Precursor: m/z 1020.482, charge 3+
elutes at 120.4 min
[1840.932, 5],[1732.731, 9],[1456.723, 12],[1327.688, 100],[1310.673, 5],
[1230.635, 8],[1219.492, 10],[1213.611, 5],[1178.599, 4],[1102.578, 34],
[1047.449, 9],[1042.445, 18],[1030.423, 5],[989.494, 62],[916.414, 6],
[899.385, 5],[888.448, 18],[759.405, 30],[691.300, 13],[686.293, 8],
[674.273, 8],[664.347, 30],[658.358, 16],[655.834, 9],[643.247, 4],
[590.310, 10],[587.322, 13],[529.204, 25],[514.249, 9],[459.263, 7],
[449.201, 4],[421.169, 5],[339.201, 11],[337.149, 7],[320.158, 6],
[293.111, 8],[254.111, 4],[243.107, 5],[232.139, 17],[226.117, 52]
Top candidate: GVYEQNPQMGDPSSLEPQITETAQNIGR
Confidence in the match: very high, 99%
Mods: none; Chemical formula: C128H203N37O48S; Share of listed intensity explained: 90%; Backbone bonds with an ion: 17 of 27; Organism: Sparus aurata
Fragment annotation:
| m/z | ion |
|---|---|
| 226.117 | internal PQ |
| 232.139 | y2 |
| 243.107 | internal QN |
| 293.111 | internal YE |
| 320.158 | b3 |
| 339.201 | internal PQI |
| 421.169 | internal YEQ |
| 449.201 | b4 |
| 459.263 | y4 |
| 514.249 | internal PSSLE |
| 529.204 | internal PQMGD |
| 587.322 | y5 |
| 655.834 | y12-NH3 2+ |
| 658.358 | y6 |
| 664.347 | y12 2+ |
| 674.273 | b6-NH3 |
| 691.300 | b6 |
| 759.405 | y7 |
| 888.448 | y8 |
| 899.385 | b8-NH3 |
| 916.414 | b8 |
| 989.494 | y9 |
| 1030.423 | b9-NH3 |
| 1047.449 | b9 |
| 1102.578 | y10 |
| 1213.611 | y11-NH3 |
| 1219.492 | b11 |
| 1230.635 | y11 |
| 1327.688 | y12 |
| 1456.723 | y13 |
| 1732.731 | b16 |
| 1840.932 | y17 |

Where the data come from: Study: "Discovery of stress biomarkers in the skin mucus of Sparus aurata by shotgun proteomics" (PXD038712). Taxon: Sparus aurata. The proteins underwent trypsin digestion. Acquisition instrument: Q Exactive.